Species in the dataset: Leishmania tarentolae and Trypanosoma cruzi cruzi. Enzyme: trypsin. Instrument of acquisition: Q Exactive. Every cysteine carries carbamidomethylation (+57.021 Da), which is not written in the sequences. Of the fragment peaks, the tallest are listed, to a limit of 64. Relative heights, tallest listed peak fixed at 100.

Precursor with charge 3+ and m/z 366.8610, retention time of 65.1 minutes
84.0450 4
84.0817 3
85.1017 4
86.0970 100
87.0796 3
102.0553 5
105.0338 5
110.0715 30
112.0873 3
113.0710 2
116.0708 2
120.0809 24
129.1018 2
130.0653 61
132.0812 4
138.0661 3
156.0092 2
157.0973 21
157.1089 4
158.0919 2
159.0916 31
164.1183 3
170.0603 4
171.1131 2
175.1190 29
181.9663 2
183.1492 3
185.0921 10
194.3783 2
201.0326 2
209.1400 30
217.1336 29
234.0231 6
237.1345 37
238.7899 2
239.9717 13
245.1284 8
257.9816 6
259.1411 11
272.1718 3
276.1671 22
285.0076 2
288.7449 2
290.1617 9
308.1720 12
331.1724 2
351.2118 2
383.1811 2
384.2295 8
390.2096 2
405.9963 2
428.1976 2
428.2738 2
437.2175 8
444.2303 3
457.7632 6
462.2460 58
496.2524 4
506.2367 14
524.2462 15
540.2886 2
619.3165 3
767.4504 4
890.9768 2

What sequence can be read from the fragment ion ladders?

Precursor at m/z 366.8610 and 3+, hence neutral mass 1097.561 Da.

y ions in order from the C-terminus, measured from water plus a proton (19.018):
y1 175.1190: +156.1012 = R
y2 276.1671: +101.0481 = T
y3 462.2460: +186.0789 = W
Interval from the last y ion to the full peptide (MH+): 636.32 = a gap, left open

Reading the b ions from the N-terminus, with a proton (1.007) as the start:
b2 237.1345: +236.1272 = a gap that may be H + V (this step gives no order)
b3 308.1720: +71.0375 = A
b4 437.2175: +129.0455 = E
b5 524.2462: +87.0287 = S

Between the cleavages of b 524.2462 and y 462.2460, by the precursor mass: 113.08 = L/I

Result: [236.1272]AESLWTR, incomplete where a mass is shown. L stands for leucine or isoleucine, which have the same mass.

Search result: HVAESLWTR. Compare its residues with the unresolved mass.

Gap 236.1272 -> HV (236.127)
Its calculated mass is 1097.562 Da, and the precursor gives 1097.561.

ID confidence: 0.99
Assignments: 86.0970 -> imm. L/I, 462.2460 -> y(3), 237.1345 -> b(2), 159.0916 -> imm. W, 209.1400 -> a(2), 110.0715 -> imm. H, 175.1190 -> y(1), 276.1671 -> y(2), 524.2462 -> b(5), 506.2367 -> b(5)-H2O, 308.1720 -> b(3), 259.1411 -> y(2)-NH3, 290.1617 -> b(3)-H2O, 437.2175 -> b(4), 102.0553 -> imm. E, 84.0450 -> imm. E-H2O, 496.2524 -> a(5), 157.1089 -> y(1)-H2O, 112.0873 -> imm. R-NH3, 619.3165 -> b(6)-H2O, 158.0919 -> y(1)-NH3, 171.1131 -> VA internal